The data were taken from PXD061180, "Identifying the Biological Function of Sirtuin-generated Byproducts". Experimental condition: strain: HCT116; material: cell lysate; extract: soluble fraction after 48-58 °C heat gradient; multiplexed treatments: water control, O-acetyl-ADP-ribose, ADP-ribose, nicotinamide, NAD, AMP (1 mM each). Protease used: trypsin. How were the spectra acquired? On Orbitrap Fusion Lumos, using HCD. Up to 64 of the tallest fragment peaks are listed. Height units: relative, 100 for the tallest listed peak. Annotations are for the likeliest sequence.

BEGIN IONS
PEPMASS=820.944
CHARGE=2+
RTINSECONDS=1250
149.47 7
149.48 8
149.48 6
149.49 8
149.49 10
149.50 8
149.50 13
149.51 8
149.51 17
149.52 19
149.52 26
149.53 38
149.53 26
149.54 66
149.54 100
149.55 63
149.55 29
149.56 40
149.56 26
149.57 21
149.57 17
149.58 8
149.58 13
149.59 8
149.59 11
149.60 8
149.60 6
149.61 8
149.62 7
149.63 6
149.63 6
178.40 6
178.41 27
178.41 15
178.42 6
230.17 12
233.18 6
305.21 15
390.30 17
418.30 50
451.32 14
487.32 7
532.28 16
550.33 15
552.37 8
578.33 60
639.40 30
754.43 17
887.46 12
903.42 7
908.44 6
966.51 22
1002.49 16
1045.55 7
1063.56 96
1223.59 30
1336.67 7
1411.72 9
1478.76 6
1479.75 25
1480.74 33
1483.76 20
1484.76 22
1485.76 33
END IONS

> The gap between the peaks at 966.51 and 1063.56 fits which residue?
The gap is 97.05, which matches proline (P), residue mass 97.05.

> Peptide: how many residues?
9 amino acid residues.

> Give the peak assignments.
y1 +K(tmtpro) = 451.32, y2 +T = 552.37, y3 +S = 639.40, y4 +D = 754.43, y6 +PD = 966.51, y7 +P = 1063.56, y7++ = 532.28, y8 +C(cam) = 1223.59, b1 +(tmtpro)-L = 418.30, b2 +C(cam) = 578.33, b5 +PPD = 887.46, b6 +D = 1002.49, y7-H2O = 1045.55, a1 = 390.30, a2 = 550.33, cleaved tag = 305.21

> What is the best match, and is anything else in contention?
{"(tmtpro)-LC(cam)PPDDSTK(tmtpro)": 0.99}

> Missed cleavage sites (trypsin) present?
Missed cleavages: none.

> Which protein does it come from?
Regulator of nonsense transcripts 3B (UPF3B, Q9BZI7), residues 452 to 460.

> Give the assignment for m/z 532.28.
For m/z 532.28, the assignment is y7++: the last 7 residues (PPDDSTK), charge 2+.

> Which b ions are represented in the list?
b1, b2, b5 and b6.